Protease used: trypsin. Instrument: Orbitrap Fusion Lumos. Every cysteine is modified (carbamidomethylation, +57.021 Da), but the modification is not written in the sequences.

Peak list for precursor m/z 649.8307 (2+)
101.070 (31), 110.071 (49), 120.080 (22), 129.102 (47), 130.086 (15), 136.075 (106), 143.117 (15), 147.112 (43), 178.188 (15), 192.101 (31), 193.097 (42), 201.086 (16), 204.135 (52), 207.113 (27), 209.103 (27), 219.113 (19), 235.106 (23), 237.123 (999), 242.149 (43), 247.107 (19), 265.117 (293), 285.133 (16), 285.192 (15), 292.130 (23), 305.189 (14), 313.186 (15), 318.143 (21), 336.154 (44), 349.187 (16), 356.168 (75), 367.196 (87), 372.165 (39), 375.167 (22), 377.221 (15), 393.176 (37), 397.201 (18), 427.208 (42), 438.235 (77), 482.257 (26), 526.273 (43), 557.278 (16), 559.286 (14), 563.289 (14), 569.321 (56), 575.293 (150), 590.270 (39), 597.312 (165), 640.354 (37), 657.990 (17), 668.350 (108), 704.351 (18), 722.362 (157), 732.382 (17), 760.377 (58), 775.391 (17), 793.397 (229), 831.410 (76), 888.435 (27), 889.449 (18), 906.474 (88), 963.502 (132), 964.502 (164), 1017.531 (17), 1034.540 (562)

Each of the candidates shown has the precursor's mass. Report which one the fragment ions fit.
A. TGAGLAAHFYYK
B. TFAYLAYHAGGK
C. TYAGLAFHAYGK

Result: C, TYAGLAFHAYGK. A count of matched b and y ions gives 1 for A, 2 for B and 15 for C.

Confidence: 99%
Fragment matches: 110.071 imm(H), 120.080 imm(F), 129.102 y1-H2O, 130.086 y1-NH3, 136.075 imm(Y), 147.112 y1, 204.135 y2, 207.113 int(YA-CO), 209.103 int(HA), 219.113 int(AF), 235.106 int(YA), 237.123 a2, 242.149 int(AGL), 247.107 b2-H2O, 265.117 b2, 285.133 int(FH), 292.130 int(YAG), 313.186 int(AGLA), 318.143 b3-H2O, 336.154 b3, 349.187 y3-H2O, 356.168 int(AFH), 367.196 y3, 372.165 int(HAY), 375.167 b4-H2O, 393.176 b4, 397.201 y7 2+, 427.208 int(AFHA), 438.235 y4, 482.257 y9 2+, 559.286 b6-H2O, 575.293 y5, 722.362 y6, 793.397 y7, 889.449 y8-NH3, 906.474 y8, 963.502 y9, 1034.540 y10